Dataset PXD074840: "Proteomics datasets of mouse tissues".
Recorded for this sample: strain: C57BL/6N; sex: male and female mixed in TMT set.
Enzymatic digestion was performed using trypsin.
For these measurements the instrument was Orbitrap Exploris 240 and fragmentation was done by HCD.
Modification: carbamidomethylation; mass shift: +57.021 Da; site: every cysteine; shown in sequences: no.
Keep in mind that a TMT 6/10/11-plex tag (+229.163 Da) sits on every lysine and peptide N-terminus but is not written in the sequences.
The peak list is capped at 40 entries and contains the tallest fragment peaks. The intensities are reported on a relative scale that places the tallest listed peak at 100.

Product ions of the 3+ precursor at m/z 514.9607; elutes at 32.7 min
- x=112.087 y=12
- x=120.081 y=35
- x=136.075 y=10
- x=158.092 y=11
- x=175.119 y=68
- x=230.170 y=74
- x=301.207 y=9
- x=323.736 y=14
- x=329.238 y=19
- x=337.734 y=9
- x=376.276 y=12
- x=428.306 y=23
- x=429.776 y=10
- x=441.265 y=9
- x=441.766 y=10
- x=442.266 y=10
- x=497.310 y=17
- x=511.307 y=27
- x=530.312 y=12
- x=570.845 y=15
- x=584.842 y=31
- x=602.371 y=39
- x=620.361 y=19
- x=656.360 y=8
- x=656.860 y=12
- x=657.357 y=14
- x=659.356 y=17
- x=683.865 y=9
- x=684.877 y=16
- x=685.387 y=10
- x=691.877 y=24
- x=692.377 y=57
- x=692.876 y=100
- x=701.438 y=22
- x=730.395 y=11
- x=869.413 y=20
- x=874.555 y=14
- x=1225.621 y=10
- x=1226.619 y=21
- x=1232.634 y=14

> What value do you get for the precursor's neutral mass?
From (m/z − 1.00728) × 3 we get 1541.860 Da.

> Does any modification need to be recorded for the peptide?
No reportable modification.

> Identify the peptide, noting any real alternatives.
SKPSYFAER (high, 99%)

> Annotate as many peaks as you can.
y1 175.119, y7 869.413, b2(2+) 337.734, b4(2+) 429.776, b5(2+) 511.307, b6(2+) 584.842, b7(2+) 620.361, b8(2+) 684.877, y1-NH3 158.092, imm. R-NH3 112.087, imm. F 120.081, imm. Y 136.075, cleaved tag 230.170

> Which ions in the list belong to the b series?
b2, b4, b5, b6, b7 and b8.

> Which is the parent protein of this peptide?
Annexin A4 (Anxa4, P97429), residues 245 to 253.

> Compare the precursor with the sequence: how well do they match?
The expected m/z is 514.9609, making the error -0.3 ppm.